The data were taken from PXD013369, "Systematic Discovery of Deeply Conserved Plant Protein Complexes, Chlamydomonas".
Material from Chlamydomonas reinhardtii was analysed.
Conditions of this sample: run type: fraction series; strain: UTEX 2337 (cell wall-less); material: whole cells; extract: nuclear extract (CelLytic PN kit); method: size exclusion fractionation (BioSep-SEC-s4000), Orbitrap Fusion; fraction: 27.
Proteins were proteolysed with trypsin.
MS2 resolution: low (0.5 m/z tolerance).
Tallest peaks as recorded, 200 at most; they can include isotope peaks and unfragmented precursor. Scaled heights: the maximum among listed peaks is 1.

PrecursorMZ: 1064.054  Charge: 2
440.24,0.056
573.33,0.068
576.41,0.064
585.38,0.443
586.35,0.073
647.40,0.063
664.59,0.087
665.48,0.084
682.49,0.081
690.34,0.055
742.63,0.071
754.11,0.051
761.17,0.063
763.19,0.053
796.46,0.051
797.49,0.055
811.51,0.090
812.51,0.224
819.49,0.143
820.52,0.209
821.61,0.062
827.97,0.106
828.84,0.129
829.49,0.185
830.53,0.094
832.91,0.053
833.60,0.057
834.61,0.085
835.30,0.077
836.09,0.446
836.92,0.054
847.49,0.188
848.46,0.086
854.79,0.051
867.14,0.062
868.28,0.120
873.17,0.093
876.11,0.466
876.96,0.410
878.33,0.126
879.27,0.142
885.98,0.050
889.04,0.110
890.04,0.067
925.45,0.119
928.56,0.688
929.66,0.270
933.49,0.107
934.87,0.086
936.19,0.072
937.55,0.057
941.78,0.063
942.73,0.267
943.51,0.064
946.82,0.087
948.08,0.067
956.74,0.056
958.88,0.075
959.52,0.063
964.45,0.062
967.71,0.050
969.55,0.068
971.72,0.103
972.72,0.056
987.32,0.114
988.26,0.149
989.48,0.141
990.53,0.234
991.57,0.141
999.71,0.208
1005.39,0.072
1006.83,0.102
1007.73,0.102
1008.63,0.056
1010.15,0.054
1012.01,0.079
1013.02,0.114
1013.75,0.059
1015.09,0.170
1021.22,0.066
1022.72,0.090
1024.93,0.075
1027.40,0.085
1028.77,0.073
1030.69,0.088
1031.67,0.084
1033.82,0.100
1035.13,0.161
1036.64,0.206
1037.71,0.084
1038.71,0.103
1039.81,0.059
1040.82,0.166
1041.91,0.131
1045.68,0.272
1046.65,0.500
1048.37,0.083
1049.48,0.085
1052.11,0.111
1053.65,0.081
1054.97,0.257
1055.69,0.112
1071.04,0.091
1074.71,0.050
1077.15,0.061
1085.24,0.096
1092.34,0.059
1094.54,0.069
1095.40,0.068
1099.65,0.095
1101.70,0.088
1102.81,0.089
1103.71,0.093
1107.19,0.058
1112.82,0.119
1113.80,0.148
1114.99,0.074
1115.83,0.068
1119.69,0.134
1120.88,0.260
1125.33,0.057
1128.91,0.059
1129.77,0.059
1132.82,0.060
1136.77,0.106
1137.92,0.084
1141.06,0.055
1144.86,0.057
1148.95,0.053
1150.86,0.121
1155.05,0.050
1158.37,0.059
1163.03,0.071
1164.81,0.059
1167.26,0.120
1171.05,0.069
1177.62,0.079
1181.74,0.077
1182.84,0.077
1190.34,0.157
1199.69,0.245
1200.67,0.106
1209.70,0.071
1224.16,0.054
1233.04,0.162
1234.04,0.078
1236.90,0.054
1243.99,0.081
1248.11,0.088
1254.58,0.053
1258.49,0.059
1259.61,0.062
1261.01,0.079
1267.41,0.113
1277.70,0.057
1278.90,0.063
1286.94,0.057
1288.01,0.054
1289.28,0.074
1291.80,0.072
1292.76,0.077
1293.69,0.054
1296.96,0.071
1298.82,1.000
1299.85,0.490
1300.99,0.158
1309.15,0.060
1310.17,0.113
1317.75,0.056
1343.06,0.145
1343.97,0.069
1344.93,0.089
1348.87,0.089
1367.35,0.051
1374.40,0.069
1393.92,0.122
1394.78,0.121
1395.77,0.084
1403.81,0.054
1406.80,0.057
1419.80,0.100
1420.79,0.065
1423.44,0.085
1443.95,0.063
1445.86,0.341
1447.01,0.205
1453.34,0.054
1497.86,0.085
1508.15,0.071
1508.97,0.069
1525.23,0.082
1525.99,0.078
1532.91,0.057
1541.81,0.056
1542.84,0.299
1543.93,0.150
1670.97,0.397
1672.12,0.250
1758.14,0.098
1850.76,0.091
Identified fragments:
- y5, 585.38
- y8, 928.56
- y9, 999.71
- y12, 1298.82
- y13, 1445.86
- y16, 1670.97
- y16^2, 836.09
- y17, 1758.14
- b7, 682.49
- b8, 829.49
- b12, 1199.69
- b14, 1443.95
- b15, 1542.84
- y10-NH3, 1053.65
- b4-NH3, 440.24
- b8-H2O, 811.51
- b8-NH3, 812.51
- b12-H2O, 1181.74
- y5 M+1, 586.35
- b8 M+1, 830.53
- y8 M+1, 929.66
- b12 M+1, 1200.67
- y12 M+1, 1299.85
- y13 M+1, 1447.01
- b15 M+1, 1543.93
- y16 M+1, 1672.12
Ranked matches:
1. QQLSPGAFPMAAPFVPEALR 90%
Calculated monoisotopic mass: 2126.0983 Da; Bonds covered: 8 of 19; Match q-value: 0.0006; Protein match: Uncharacterized protein (CHLRE_06g278203v5, A0A2K3DP46); Residues: 597-616; Observed mass: 2126.093 Da; Stretches of unproven order: Q1-L3, P5-A7, P9-A11, P13-F14, P16-R20